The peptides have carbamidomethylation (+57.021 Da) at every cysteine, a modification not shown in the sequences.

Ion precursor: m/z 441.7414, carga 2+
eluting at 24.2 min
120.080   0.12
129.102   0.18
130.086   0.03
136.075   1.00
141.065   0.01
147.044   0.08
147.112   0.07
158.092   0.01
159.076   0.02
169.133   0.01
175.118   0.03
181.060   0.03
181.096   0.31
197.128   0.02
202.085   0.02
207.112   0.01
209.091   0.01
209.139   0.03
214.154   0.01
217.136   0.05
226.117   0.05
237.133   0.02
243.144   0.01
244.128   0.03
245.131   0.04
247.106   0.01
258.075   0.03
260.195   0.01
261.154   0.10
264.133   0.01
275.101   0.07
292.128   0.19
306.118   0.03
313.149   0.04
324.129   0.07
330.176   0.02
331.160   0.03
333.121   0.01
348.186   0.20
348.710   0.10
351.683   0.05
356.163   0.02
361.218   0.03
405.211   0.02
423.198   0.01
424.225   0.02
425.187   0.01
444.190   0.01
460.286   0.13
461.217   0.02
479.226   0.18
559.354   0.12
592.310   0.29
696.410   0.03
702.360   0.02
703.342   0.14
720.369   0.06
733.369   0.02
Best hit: GEHVVSVR
Confidence in the match: likely
Labelled peaks:
158.092  y1-NH3
159.076  a2
175.118  y1
306.118  b3-H2O
324.129  b3
348.710  y6^2+
361.218  y3
423.198  b4
460.286  y4
559.354  y5
696.410  y6

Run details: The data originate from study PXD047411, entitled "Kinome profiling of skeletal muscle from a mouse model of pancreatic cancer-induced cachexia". Source species: Mus musculus. Recorded for this sample: strain: C57BL/6J; material: quadriceps muscle; extract: multiplexed kinase inhibitor bead enrichment. Peptides were produced with trypsin as the protease. Fragment spectra were generated by HCD and measured on Q Exactive HF.